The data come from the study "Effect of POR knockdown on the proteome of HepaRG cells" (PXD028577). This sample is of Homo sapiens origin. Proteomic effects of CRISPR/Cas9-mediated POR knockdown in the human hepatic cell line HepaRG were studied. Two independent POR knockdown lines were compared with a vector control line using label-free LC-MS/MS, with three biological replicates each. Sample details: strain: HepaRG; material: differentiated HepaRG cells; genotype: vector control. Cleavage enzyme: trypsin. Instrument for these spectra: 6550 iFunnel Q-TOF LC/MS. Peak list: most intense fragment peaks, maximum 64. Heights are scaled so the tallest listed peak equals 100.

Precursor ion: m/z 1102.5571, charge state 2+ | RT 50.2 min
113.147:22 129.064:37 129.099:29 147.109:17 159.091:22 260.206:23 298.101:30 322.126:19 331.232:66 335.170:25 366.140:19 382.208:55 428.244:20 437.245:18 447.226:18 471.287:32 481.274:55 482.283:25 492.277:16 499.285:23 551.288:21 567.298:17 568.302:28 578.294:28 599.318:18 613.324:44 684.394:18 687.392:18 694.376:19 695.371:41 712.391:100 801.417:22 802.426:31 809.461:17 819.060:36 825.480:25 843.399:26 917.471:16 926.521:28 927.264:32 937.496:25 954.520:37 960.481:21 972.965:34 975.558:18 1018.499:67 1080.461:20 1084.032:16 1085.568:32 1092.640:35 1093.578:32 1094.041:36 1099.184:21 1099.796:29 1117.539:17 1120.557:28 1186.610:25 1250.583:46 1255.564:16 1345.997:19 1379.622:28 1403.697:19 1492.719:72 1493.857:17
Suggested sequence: GAGVTLNVLEMTSEDLENALK
Conf.: confident
PTMs: none
Monoisotopic mass: 2203.1042 Da
Precursor mass error: -2.1 ppm
Share of listed intensity explained: 51%
Bond coverage: 13 of 20
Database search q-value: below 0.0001
Peak annotations:
113.147 22 n/a
129.064 37 b_2
129.099 29 n/a
147.109 17 y_1
159.091 22 n/a
260.206 23 n/a
298.101 30 n/a
322.126 19 n/a
331.232 66 y_3
335.170 25 n/a
366.140 19 n/a
382.208 55 n/a
428.244 20 y_4-NH3
437.245 18 n/a
447.226 18 n/a
471.287 32 a_6
481.274 55 b_6-H2O
482.283 25 n/a
492.277 16 n/a
499.285 23 b_6
551.288 21 n/a
567.298 17 n/a
568.302 28 n/a
578.294 28 n/a
599.318 18 n/a
613.324 44 b_7
684.394 18 n/a
687.392 18 y_6
694.376 19 b_8-H2O
695.371 41 b_8-NH3
712.391 100 b_8
801.417 22 n/a
802.426 31 y_7
809.461 17 n/a
819.060 36 n/a
825.480 25 b_9
843.399 26 n/a
917.471 16 n/a
926.521 28 a_10
927.264 32 n/a
937.496 25 b_10-NH3
954.520 37 b_10
960.481 21 y_17^2+
972.965 34 n/a
975.558 18 n/a
1018.499 67 y_9
1080.461 20 n/a
1084.032 16 n/a
1085.568 32 b_11
1092.640 35 n/a
1093.578 32 n/a
1094.041 36 precursor-NH3^2+
1099.184 21 n/a
1099.796 29 n/a
1117.539 17 n/a
1120.557 28 n/a
1186.610 25 b_12
1250.583 46 y_11
1255.564 16 n/a
1345.997 19 n/a
1379.622 28 y_12
1403.697 19 n/a
1492.719 72 y_13
1493.857 17 n/a